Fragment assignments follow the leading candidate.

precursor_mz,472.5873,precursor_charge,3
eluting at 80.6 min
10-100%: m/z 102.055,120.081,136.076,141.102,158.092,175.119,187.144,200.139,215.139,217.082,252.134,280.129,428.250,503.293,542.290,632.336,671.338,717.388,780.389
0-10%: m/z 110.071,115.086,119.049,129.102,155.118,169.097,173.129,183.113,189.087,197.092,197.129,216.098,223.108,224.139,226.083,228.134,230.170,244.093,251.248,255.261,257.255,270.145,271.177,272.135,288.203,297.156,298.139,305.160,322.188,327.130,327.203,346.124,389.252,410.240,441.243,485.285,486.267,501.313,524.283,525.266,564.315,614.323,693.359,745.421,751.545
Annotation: y1 at 175.119 | y5 at 632.336 | y4 at 503.293 | Imm-E at 102.055 | y1-NH3 at 158.092 | b3 at 428.250 | b4 at 542.290 | b5 at 671.338 | y5-H2O at 614.323 | b2-NH3 at 298.139 | y2-NH3 at 271.177 | b4-H2O at 524.283 | b2-H2O at 297.156 | y4-NH3 at 486.267 | b3-H2O at 410.240 | y2 at 288.203 | y4-H2O at 485.285 | y6 at 745.421 | b4-NH3 at 525.266 | y3 at 389.252
Candidates:
- [Carbamidomethyl]-EKLNELENTLR (55%)
- EK[Carbamidomethyl]LNELENTLR (10%)
- E[Carbamidomethyl]KLNELENTLR (5%)
- another sequence or form (30%)
Observed mass: 1414.740 Da

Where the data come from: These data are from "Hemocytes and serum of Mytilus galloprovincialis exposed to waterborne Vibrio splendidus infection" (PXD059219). The sample comes from Mytilus galloprovincialis. Sample details: run type: fraction series; material: hemocytes; tmt mix: 5 control and 5 Vibrio splendidus infected pools; fraction: high pH fraction 1. Digestion: trypsin. The peptides were measured on LTQ Orbitrap Elite.